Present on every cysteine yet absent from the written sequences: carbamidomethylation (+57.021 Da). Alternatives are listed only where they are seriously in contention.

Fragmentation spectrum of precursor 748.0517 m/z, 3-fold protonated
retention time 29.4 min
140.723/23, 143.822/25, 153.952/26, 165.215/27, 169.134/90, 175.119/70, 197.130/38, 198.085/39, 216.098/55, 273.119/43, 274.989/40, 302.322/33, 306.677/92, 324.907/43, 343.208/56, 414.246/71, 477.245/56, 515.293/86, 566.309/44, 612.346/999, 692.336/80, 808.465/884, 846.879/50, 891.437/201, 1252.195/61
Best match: AAPPPGQSQAQSQGQPVPTAPAR at M+1, 90%
Elemental formula: C95H153N31O32; Bond coverage: 6 of 22; Source protein: SWI/SNF-related matrix-associated actin-dependent regulator of chromatin subfamily D member 3 (SMARCD3, Q6STE5); Measured neutral mass: 2241.133 Da (M+1 peak); Order taken from the database: A1-Q15, P16-V17, P21-A22
Fragment annotation:
int. PV-CO: 169.13
y1: 175.12
int. PV: 197.13
int. QS-H2O: 198.09
int. QS: 216.10
int. GQS: 273.12
y6++: 306.68
y3: 343.21
y4: 414.25
int. PPPGQ: 477.25
y5: 515.29
y6: 612.35
y8: 808.47

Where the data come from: Taxon: Homo sapiens. The peptides come from proteins digested with trypsin. Precursor fragmentation: HCD.